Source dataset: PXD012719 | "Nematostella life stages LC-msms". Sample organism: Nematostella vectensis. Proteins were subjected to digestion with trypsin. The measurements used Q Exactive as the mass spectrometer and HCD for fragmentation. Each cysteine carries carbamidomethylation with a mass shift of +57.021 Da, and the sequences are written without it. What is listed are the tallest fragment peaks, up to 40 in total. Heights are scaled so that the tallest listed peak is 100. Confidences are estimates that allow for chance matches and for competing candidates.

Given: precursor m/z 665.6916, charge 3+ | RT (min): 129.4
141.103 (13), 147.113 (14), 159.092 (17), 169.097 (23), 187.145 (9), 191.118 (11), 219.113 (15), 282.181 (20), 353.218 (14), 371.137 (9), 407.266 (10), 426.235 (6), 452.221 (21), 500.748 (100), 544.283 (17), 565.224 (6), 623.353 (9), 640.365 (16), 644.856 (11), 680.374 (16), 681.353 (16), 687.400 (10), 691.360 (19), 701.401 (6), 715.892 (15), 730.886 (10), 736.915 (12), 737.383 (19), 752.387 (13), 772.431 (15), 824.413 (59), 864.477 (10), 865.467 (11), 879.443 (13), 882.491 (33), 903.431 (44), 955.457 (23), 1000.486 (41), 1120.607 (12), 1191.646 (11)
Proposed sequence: LPTLNTIEIPPDFPNWK
Assignment confidence: 90%
Modifications: none | Molecular formula: C95H143N21O26 | Monoisotopic mass: 1994.0513 Da | Explained intensity: 48% | Backbone bonds with an ion: 7 of 16 | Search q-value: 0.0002
Fragment annotation: 147.113 -> y1, 159.092 -> immonium W, 407.266 -> b4-H2O, 426.235 -> internal PTLN, 452.221 -> y7++, 500.748 -> y8++, 544.283 -> y4, 640.365 -> b6, 691.360 -> y5, 864.477 -> b8-H2O, 865.467 -> b8-NH3, 882.491 -> b8, 903.431 -> y7, 1000.486 -> y8